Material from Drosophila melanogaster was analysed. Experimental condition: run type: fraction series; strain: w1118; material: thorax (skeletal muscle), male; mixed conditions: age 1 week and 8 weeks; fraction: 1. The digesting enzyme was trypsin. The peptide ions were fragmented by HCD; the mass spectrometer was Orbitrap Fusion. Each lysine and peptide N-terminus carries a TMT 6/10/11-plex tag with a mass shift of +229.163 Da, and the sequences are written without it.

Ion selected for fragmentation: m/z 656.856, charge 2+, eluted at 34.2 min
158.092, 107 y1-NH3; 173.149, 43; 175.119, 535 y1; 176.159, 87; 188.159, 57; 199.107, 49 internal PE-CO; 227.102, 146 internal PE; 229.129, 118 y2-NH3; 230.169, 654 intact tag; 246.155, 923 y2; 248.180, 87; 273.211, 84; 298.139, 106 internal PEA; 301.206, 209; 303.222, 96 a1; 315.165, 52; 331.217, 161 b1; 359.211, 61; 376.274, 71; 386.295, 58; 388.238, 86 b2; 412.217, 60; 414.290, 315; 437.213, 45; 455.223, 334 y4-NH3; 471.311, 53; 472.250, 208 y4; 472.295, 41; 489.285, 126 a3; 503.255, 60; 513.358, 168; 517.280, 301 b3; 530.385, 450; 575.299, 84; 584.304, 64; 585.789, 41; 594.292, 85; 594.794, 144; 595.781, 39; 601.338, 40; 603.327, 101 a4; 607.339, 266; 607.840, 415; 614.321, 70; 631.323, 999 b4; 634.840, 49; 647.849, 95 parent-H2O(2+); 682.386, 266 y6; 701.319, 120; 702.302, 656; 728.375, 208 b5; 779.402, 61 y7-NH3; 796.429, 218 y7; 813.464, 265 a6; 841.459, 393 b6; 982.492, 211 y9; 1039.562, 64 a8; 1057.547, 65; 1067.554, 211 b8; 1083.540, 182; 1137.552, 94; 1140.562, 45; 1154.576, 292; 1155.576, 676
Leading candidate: TGENPLPEAR
Confidence: 99%
Theoretical neutral mass: 1311.6986 Da
Share of listed intensity explained: 56%
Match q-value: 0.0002
Source protein: Cuticular protein 67B (Cpr67B, Q9VSY0)
Protein positions: 51-60
Stretches of unproven order: P7-E8